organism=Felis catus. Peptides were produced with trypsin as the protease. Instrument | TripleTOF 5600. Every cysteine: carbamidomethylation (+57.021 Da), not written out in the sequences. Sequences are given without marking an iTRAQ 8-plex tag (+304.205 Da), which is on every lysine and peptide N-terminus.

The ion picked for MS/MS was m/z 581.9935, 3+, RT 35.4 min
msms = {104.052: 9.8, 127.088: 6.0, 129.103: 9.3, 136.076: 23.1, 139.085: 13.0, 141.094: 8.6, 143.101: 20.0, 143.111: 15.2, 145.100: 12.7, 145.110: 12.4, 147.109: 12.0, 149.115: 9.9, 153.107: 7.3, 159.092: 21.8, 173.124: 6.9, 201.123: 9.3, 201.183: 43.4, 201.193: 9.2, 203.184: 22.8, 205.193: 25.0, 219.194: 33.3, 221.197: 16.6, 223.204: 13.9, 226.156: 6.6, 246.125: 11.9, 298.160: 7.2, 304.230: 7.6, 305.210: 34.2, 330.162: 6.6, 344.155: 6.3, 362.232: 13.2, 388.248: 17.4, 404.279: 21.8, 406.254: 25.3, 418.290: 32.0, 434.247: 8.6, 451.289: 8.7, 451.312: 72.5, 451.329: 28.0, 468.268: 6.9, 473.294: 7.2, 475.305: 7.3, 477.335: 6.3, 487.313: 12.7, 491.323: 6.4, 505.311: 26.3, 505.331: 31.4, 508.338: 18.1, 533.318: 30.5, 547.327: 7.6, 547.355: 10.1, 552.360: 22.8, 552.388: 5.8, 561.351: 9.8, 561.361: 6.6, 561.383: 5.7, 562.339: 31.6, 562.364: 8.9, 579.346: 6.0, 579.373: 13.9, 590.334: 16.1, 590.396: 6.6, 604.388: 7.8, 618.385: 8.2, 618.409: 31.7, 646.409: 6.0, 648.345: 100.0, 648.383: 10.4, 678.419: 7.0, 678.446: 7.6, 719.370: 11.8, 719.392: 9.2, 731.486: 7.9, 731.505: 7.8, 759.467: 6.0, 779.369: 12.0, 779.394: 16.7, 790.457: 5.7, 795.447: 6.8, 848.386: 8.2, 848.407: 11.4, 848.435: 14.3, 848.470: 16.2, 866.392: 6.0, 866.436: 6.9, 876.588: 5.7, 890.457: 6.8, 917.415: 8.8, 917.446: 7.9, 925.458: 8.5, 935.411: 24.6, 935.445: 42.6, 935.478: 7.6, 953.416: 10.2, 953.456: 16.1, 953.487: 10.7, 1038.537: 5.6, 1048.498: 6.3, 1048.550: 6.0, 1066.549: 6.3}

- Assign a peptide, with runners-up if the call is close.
  LDDMSSLVQK, probability 99%

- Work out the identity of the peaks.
  M immonium at 104.052 | tag ion at 305.210 | b1 at 418.290 | y1 at 451.312 | a2 at 505.331 | b2 at 533.318 | y2-H2O at 561.361 | y2-NH3 at 562.339 | y2 at 579.373 | b3 at 648.345 | y3 at 678.446 | b4 at 779.394 | b5-H2O at 848.407 | b5 at 866.436 | a6 at 925.458 | b6-H2O at 935.445 | b6 at 953.456 | a7 at 1038.537 | b7 at 1066.549